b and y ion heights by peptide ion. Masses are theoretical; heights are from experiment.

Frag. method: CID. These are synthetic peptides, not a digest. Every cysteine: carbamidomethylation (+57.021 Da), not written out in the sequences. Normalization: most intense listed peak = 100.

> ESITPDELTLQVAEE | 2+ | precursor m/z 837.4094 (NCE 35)
277.103, 11 [y2] | 330.166, 10 [b3] | 348.140, 22 [y3] | 431.214, 38 [b4] | 447.209, 33 [y4] | 528.266, 1 [b5] | 575.267, 94 [y5] | 643.293, 9 [b6] |
688.351, 45 [y6] | 772.336, 55 [b7] | 789.399, 85 [y7] | 885.420, 67 [b8] | 902.483, 57 [y8] | 986.468, 38 [b9] | 1031.526, 6 [y9] | 1099.552, 99 [b10] |
1146.552, 2 [y10] | 1227.610, 68 [b11] | 1243.605, 100 [y11] | 1326.679, 74 [b12] | 1344.653, 36 [y12] | 1397.716, 49 [b13] | 1457.737, 1 [y13] | 1526.758, 11 [b14] |
1544.769, 1 [y14]

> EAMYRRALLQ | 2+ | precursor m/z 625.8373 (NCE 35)
201.087, 3 [b2] | 260.160, 12 [y2] | 326.150, 1 [b5++] | 332.127, 2 [b3] | 373.245, 1 [y3] | 378.746, 3 [y6++] | 404.200, 11 [b6++] | 439.719, 9 [b7++] |
444.282, 3 [y4] | 460.277, 7 [y7++] | 495.191, 1 [b4] | 496.261, 34 [b8++] | 525.797, 7 [y8++] | 552.803, 76 [b9++] | 561.316, 100 [y9++] | 600.383, 17 [y5] |
651.292, 5 [b5] | 756.484, 3 [y6] | 807.393, 2 [b6] | 878.430, 2 [b7] | 919.547, 1 [y7] | 991.514, 2 [b8] | 1050.588, 1 [y8] | 1104.598, 4 [b9] |
1121.625, 1 [y9]

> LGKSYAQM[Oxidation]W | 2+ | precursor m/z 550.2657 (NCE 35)
171.113, 2 [b2] | 205.097, 38 [y1] | 275.155, 1 [b5++] | 299.208, 15 [b3] | 352.133, 84 [y2] | 374.703, 4 [b7++] | 386.240, 14 [b4] | 448.221, 38 [b8++] |
465.213, 4 [y7++] | 480.191, 26 [y3] | 493.724, 4 [y8++] | 620.340, 52 [b6] | 714.292, 14 [y5] | 748.399, 80 [b7] | 801.324, 29 [y6] | 895.434, 100 [b8] |
929.419, 14 [y7] | 986.440, 13 [y8]

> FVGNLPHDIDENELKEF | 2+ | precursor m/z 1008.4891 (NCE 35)
295.129, 1 [y2] | 418.208, 3 [b4] | 423.224, 9 [y3] | 497.261, 1 [b9++] | 512.235, 1 [y8++] | 531.293, 9 [b5] | 536.308, 8 [y4] | 619.296, 1 [b11++] |
628.345, 1 [b6] | 665.350, 2 [y5] | 676.318, 2 [b12++] | 694.820, 1 [y11++] | 740.839, 9 [b13++] | 743.346, 10 [y12++] | 765.404, 6 [b7] | 779.393, 8 [y6] |
797.381, 12 [b14++] | 799.888, 2 [y13++] | 856.910, 4 [y14++] | 861.428, 11 [b15++] | 880.431, 11 [b8] | 885.421, 38 [y15++] | 908.436, 25 [y7] | 925.950, 100 [b16++] |
934.955, 9 [y16++] | 993.515, 9 [b9] | 1023.463, 9 [y8] | 1108.542, 22 [b10] | 1136.547, 10 [y9] | 1237.585, 10 [b11] | 1251.574, 7 [y10] | 1351.628, 5 [b12] |
1388.633, 4 [y11] | 1480.670, 16 [b13] | 1485.686, 54 [y12] | 1593.754, 28 [b14] | 1598.770, 4 [y13] | 1712.813, 1 [y14] | 1721.849, 1 [b15] | 1769.834, 1 [y15]

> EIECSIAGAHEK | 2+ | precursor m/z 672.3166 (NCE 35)
243.134, 6 [b2] | 276.155, 22 [y2] | 306.659, 1 [y6++] | 363.201, 1 [y7++] | 372.177, 8 [b3] | 406.717, 2 [y8++] | 413.214, 31 [y3] | 484.251, 13 [y4] |
486.732, 7 [y9++] | 532.207, 4 [b4] | 541.273, 72 [y5] | 551.253, 43 [y10++] | 599.264, 11 [b11++] | 607.795, 22 [y11++] | 612.310, 100 [y6] | 619.239, 21 [b5] |
725.394, 28 [y7] | 732.323, 8 [b6] | 803.360, 10 [b7] | 812.426, 52 [y8] | 860.382, 2 [b8] | 931.419, 5 [b9] | 972.457, 48 [y9] | 1068.478, 28 [b10] |
1101.499, 41 [y10] | 1197.521, 22 [b11] | 1214.583, 15 [y11]

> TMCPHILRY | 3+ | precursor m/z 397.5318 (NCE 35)
182.081, 7 [y1] | 226.137, 1 [y3++] | 233.095, 8 [b2] | 282.679, 1 [y4++] | 314.123, 2 [b5++] | 338.182, 2 [y2] | 351.208, 23 [y5++] | 370.665, 2 [b6++] |
393.126, 1 [b3] | 451.266, 5 [y3] | 479.750, 100 [y7++] | 505.257, 2 [b8++] | 545.270, 21 [y8++] | 564.350, 4 [y4] | 627.238, 1 [b5] | 701.409, 2 [y5] |
798.462, 2 [y6] | 958.493, 1 [y7] | 1009.507, 1 [b8]

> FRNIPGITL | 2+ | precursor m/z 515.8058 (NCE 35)
233.150, 43 [y2] | 304.177, 1 [b2] | 343.193, 1 [b6++] | 346.234, 1 [y3] | 399.735, 7 [b7++] | 403.255, 1 [y4] | 418.220, 1 [b3] | 442.272, 3 [y8++] |
450.259, 100 [b8++] | 500.308, 60 [y5] | 531.304, 59 [b4] | 613.392, 1 [y6] | 628.357, 2 [b5] | 685.378, 2 [b6] | 727.435, 1 [y7] | 798.462, 77 [b7] |
883.536, 1 [y8] | 899.510, 7 [b8]